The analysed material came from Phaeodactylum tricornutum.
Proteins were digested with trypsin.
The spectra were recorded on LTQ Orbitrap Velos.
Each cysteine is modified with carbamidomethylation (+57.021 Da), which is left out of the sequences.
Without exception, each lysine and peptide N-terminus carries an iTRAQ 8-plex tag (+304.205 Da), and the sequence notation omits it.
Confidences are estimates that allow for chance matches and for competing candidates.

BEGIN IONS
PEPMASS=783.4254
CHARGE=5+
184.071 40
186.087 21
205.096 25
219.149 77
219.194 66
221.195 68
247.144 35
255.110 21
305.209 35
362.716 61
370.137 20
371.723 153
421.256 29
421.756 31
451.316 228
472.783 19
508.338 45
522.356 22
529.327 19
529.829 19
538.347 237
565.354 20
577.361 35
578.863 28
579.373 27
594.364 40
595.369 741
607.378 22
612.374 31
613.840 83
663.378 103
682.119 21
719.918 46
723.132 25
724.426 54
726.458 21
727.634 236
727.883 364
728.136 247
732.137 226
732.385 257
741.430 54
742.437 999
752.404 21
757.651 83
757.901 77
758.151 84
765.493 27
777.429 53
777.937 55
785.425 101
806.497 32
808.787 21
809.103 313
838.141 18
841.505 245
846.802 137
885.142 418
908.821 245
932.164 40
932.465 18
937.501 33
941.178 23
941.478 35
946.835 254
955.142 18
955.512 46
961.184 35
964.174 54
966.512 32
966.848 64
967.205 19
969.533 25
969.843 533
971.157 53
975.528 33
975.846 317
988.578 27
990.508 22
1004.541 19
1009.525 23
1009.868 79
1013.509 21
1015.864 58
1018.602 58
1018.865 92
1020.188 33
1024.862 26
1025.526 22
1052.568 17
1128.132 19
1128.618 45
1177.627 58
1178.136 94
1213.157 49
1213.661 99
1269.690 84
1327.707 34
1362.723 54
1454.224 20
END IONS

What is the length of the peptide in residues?
The peptide has 31 residues.

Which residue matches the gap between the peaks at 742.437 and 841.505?
The distance between the peaks is 99.068, which fits the residue mass of valine (V), 99.068.

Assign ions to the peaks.
742.44 -> y4 | 595.37 -> y3 | 885.14 -> b22+++ | 975.85 -> b25+++ | 809.10 -> b20+++ | 946.84 -> b24+++ | 841.51 -> y5 | 908.82 -> b23+++ | 538.35 -> y2 | 451.32 -> y1 | 371.72 -> y4++ | 846.80 -> b21+++ | 663.38 -> b10++ | 785.43 -> b19+++ | 1213.66 -> b20++ 13C | 1178.14 -> b19++ 13C | 1269.69 -> b21++ | 613.84 -> b9++ | 219.15 -> int FV-CO | 362.72 -> y4-H2O++ | 1018.60 -> b7 | 1177.63 -> b19++ | 777.94 -> b12++ 13C | 724.43 -> y4-H2O | 1362.72 -> b23++ | 777.43 -> b12++ | 1213.16 -> b20++ | 719.92 -> b11++ | 247.14 -> int FV | 305.21 -> whole tag | 577.36 -> y3-H2O | 806.50 -> b5 | 421.76 -> y5++ 13C | 421.26 -> y5++ | 988.58 -> y6 | 1024.86 -> b26+++ | 205.10 -> int FG | 186.09 -> int AN | 752.40 -> b18+++ | 565.35 -> b2

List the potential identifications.
1) FLGLAPDAHVIDSTVREEVALDANSFVFGSK: 99%

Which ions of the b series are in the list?
b2, b5, b7, b9, b10, b11, b12, b18, b19, b20, b21, b22, b23, b24, b25 and b26.

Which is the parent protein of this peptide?
Uncharacterized protein (PHATR_44054, B5Y576), residues 389 to 419.